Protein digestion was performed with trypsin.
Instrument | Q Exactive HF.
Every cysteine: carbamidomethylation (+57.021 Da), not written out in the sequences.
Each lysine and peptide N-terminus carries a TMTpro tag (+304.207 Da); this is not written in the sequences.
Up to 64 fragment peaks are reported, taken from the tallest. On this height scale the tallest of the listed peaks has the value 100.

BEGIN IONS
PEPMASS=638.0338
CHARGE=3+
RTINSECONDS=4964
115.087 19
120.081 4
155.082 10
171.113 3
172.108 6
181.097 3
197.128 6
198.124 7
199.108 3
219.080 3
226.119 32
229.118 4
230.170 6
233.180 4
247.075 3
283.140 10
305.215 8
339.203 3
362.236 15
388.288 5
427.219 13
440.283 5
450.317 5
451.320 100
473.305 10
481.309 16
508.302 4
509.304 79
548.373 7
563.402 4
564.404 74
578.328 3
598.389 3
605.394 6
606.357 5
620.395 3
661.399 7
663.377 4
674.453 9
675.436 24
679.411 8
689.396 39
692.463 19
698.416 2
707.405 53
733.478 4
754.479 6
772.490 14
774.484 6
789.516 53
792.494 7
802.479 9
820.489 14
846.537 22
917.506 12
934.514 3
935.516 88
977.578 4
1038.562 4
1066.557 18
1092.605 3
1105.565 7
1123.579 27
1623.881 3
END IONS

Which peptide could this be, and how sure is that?
GFPTIDMGPQLK (prob. 99%)

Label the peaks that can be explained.
y(1) 451.320
y(2) 564.404
y(3) 692.463
y(4) 789.516
y(5) 846.537
y(6) 977.578
y(7) 1092.605
b(1) 362.236
b(2) 509.304
b(3) 606.357
b(4) 707.405
b(5) 820.489
b(6) 935.516
b(7) 1066.557
b(8) 1123.579
y(3)-18 674.453
y(3)-17 675.436
y(4)-17 772.490
b(4)-18 689.396
b(5)-18 802.479
b(6)-18 917.506
b(8)-18 1105.565
a(2) 481.309
a(4) 679.411
a(5) 792.494
a(7) 1038.562
int GP 155.082
int PT-28 171.113
int PT-18 181.097
int PQ-28 198.124
int PT 199.108
int DM-28 219.080
int PQ 226.119
int ID 229.118
int DM 247.075
int GPQ 283.140
int PQL 339.203
int PTID 427.219
imm F 120.081
whole tag 305.215

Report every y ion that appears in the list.
y1, y2, y3, y4, y5, y6 and y7.

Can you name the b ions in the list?
b1, b2, b3, b4, b5, b6, b7 and b8.

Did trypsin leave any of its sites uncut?
No missed cleavages.